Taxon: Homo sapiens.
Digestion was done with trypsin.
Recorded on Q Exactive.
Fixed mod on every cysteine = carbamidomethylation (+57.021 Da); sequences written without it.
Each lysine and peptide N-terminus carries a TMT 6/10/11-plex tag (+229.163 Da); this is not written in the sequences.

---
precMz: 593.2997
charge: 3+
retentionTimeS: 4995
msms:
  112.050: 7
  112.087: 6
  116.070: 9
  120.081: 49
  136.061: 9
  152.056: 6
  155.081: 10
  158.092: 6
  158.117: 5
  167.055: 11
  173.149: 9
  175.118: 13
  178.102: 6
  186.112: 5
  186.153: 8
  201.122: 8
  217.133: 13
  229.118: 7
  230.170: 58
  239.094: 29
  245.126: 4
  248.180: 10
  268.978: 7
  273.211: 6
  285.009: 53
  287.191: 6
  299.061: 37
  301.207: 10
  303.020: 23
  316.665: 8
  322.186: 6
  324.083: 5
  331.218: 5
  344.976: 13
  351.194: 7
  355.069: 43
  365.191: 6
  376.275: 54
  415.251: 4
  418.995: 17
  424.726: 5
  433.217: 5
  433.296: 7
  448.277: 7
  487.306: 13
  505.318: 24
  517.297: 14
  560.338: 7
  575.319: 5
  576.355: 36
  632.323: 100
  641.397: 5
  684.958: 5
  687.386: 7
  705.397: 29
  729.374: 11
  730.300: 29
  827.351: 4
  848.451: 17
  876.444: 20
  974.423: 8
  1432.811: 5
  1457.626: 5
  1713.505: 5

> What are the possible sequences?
{"AFS[+79.9663]DPFVEAEK": "99%"}

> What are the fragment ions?
m/z 376.28: y1
m/z 505.32: y2
m/z 576.36: y3
m/z 705.40: y4
m/z 301.21: b1
m/z 448.28: b2
m/z 730.30: b4
m/z 827.35: b5
m/z 974.42: b6
m/z 487.31: y2-H2O
m/z 687.39: y4-H2O
m/z 517.30: b3-H3PO4
m/z 632.32: b4-H3PO4
m/z 729.37: b5-H3PO4
m/z 876.44: b6-H3PO4
m/z 273.21: a1
m/z 201.12: int VE-CO
m/z 217.13: int PF-CO
m/z 229.12: int VE
m/z 245.13: int PF
m/z 120.08: F immonium
m/z 230.17: whole tag

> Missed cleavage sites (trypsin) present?
Count: 0.

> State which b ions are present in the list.
b1, b2, b4, b5 and b6.